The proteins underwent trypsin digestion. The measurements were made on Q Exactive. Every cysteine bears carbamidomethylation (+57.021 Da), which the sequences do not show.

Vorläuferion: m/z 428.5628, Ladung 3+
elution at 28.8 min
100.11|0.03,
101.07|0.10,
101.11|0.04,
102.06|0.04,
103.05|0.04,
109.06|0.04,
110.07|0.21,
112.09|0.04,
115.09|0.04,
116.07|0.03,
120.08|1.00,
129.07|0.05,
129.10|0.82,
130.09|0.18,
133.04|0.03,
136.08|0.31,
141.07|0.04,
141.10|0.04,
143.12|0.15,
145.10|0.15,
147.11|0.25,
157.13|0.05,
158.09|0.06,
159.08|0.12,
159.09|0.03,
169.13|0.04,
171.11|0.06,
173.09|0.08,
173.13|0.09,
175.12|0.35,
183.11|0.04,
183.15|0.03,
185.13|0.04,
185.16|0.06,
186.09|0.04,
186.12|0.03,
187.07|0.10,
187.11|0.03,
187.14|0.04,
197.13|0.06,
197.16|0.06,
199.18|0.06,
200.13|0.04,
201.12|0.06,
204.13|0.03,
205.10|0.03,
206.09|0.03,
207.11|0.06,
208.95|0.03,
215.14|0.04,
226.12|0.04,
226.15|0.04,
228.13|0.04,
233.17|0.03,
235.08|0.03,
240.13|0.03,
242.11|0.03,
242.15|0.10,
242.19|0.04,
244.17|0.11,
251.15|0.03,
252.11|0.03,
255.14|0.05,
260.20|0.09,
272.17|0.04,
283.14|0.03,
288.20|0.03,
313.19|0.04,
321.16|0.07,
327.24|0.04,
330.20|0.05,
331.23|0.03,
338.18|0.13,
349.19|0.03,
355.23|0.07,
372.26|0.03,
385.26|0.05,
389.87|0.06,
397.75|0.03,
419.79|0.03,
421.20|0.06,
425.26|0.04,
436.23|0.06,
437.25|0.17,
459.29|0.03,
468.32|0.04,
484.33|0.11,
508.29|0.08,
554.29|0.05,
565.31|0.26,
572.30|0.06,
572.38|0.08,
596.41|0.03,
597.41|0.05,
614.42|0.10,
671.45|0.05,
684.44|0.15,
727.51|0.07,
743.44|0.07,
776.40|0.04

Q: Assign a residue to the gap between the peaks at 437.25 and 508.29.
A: Peak-to-peak difference 71.04; matches alanine (A), residue mass 71.04.

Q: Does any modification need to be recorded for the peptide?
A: Negative.

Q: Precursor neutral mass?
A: Subtract 1.00728 from the m/z and multiply the result by 3: 1282.667 Da.

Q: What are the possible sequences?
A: KLGEGSFGAVYR - very high

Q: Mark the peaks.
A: 101.11: a1, 102.06: imm. E, 112.09: imm. R-NH3, 120.08: imm. F, 136.08: imm. Y, 141.10: b3-H2O^2, 158.09: y1-NH3, 175.12: y1, 228.13: internal-GAV, 242.19: b2, 321.16: y2-NH3, 338.18: y2, 437.25: y3, 508.29: y4, 554.29: b6-H2O, 565.31: y5, 572.30: b6, 776.40: b8